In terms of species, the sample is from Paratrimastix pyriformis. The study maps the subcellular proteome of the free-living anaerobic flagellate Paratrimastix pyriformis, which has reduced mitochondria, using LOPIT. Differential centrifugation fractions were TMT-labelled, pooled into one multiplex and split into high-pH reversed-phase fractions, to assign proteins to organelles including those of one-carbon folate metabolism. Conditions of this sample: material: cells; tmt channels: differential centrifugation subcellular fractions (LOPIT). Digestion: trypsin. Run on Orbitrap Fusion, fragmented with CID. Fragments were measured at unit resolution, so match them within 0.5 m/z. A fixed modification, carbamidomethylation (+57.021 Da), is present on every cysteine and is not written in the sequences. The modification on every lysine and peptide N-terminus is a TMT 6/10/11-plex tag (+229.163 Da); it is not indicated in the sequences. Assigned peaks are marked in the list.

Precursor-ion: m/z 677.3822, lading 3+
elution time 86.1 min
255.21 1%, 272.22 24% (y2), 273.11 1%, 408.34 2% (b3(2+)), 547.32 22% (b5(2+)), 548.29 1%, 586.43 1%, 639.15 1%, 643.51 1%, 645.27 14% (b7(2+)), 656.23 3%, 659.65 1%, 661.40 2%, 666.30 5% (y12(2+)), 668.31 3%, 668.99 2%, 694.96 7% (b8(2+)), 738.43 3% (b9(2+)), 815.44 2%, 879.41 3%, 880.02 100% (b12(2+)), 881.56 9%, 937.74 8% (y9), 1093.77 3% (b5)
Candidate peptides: {"IKDYDPVVSPADPR": 0.99}
Mods: only the fixed ones
Chemical formula: C86[13C]8H150N20[15N]2O27
Calculated mass: 2029.1250 Da
Matched intensity: 86%
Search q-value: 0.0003
Protein: Vacuolar protein sorting-associated protein 13a (PAPYR_9288, A0ABQ8UEC9)
Measured neutral mass: 2029.125 Da